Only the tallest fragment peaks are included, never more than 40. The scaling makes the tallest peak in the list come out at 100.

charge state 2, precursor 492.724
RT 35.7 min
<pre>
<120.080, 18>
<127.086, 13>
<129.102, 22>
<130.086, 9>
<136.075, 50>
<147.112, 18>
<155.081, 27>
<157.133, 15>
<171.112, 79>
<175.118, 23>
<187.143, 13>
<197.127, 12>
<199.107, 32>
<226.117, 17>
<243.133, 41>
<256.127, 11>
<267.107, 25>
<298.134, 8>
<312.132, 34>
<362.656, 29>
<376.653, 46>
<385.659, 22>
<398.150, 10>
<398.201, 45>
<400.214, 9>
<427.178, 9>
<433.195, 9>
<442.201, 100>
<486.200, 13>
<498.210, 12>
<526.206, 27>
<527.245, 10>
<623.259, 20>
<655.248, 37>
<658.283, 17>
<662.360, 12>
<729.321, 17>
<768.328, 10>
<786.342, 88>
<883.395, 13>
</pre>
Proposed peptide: TPGAMEHEL
Chance of being right: 99%
Mods: none; Formula: C41H65N11O15S; Monoisotopic mass: 983.4382 Da; Share of listed intensity explained: 62%; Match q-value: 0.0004; Precursor neutral mass: 983.433 Da; Residues the ladder does not order: none
Ion assignments: 398.20 (y3); 527.25 (y4); 658.28 (y5); 729.32 (y6); 786.34 (y7); 883.40 (y8); 442.20 (y8^2); 199.11 (b2); 256.13 (b3); 362.66 (b7^2); 427.18 (b8^2); 243.13 (y2-H2O); 768.33 (y7-H2O); 433.20 (y8-H2O^2); 171.11 (a2); 127.09 (int(PG-CO)); 155.08 (int(PG)); 226.12 (int(PGA)); 267.11 (int(EH)); 398.15 (int(MEH)); 486.20 (int(PGAME)); 623.26 (int(PGAMEH))

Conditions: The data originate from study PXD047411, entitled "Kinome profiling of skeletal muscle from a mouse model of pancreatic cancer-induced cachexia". Sample organism: Mus musculus. The sample: strain: C57BL/6J; material: quadriceps muscle; extract: multiplexed kinase inhibitor bead enrichment. Digestion protease: trypsin. Run on Q Exactive HF, fragmented with HCD.